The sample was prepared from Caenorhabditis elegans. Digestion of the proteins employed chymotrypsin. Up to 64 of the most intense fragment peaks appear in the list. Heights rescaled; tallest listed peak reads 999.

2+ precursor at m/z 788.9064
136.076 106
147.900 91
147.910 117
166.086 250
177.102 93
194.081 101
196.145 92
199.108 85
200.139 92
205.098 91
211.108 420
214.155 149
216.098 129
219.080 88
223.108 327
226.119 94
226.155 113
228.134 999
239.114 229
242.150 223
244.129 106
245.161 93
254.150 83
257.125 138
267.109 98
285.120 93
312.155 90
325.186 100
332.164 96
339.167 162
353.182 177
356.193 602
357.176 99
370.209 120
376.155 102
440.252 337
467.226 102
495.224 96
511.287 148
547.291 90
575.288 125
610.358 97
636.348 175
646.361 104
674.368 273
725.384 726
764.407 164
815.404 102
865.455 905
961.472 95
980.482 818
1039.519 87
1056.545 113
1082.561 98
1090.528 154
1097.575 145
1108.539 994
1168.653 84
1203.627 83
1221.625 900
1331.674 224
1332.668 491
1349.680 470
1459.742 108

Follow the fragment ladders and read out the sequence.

Given a precursor m/z of 788.9064 and a charge of 2+, the neutral mass equals 1575.798 Da.

Take water plus a proton (19.018) as the start and read the y series from the C-terminus:
y1 166.086: +147.068 = F
y2 223.108: +57.022 = G
y? 636.348: +413.240 = an unresolved gap
y? 764.407: +128.059 = Q
y? 865.455: +101.048 = T
y? 980.482: +115.027 = D
y? 1108.539: +128.057 = Q
y? 1221.625: +113.086 = L/I
y? 1349.680: +128.055 = Q
MH+ minus the last y ion: 227.13 = a mass that would fit A + R, or L/I + N, or Q + V

b ions in order from the N-terminus, measured from a proton (1.007):
b2 228.134: +227.127 = a mass that would fit A + R, or L/I + N, or Q + V
b3 356.193: +128.059 = Q
b? 1097.575: +741.382 = an unresolved gap

Between the cleavages of b 1097.575 and y 636.348, by the precursor mass: 156.11 = R
Between the cleavages of b 1097.575 and y 223.108, by the precursor mass: 257.13 = a mass that would fit A + W, or E + K, or R + T

These singly charged ions give only part of the sequence: [227.127]QLQDTQR[257.13]GF. Leu and Ile weigh the same, so both are written L.

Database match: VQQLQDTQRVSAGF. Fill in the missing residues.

227.127 = VQ (calculated 227.127)
257.13 = VSA (calculated 257.138)
Total: 1575.801 Da calculated, 1575.798 Da from the precursor.

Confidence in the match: very high, 99%
What each peak is: 166.086 y1, 200.139 a2, 205.098 y2-H2O, 211.108 b2-NH3, 214.155 internal QL-CO, 216.098 internal SAG, 223.108 y2, 228.134 b2, 242.150 internal QL, 257.125 internal QQ, 339.167 b3-NH3, 356.193 b3, 357.176 internal LQD, 370.209 internal QQL, 636.348 y6, 764.407 y7, 865.455 y8, 980.482 y9, 1090.528 y10-H2O, 1097.575 b9, 1108.539 y10, 1221.625 y11, 1331.674 y12-H2O, 1332.668 y12-NH3, 1349.680 y12, 1459.742 y13-H2O